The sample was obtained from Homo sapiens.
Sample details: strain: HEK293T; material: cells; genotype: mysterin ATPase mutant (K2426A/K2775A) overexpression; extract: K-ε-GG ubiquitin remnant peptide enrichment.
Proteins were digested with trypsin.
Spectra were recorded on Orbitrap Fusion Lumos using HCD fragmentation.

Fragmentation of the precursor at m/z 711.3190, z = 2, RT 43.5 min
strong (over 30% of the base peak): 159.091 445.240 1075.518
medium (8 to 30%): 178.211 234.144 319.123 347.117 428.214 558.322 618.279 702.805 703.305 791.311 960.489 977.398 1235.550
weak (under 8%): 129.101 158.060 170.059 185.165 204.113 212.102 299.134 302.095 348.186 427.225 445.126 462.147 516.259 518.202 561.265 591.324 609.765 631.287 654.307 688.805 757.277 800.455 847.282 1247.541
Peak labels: y2 +SK = 234.144, y3 +N = 348.186, y4 +P = 445.240, y5 +L = 558.322, y6 +K(gg) = 800.455, y7 +C(cam) = 960.489, y8 +D = 1075.518, y9 +C(cam) = 1235.550, y9^2+ = 618.279, b2 +WC(cam) = 347.117, b3 +D = 462.147, b6 +C(cam)K(gg)L = 977.398, y1-18 = 129.101, y4-18 = 427.225, y4-17 = 428.214, y9-17^2+ = 609.765, b5-17 = 847.282, a2 = 319.123, prec-17^2+ = 702.805, internal PN = 212.102, internal PNS = 299.134, internal C(cam)K(gg)L = 516.259, internal DC(cam)K(gg) = 518.202, internal DC(cam)K(gg)L = 631.287, Imm-W = 159.091, prec-17^2+ isotope = 703.305
Sequence: WC(cam)DC(cam)K(gg)LPNSK [99%]
Modifications: carbamidomethylation on C2, carbamidomethylation on C4 and a diglycine remnant of ubiquitin on K5 | Molecular formula: C59H92N18O19S2 | Calculated monoisotopic mass: 1420.6228 Da | Matched intensity: 80% | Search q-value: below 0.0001 | Species: Homo sapiens | Measured neutral mass: 1420.623 Da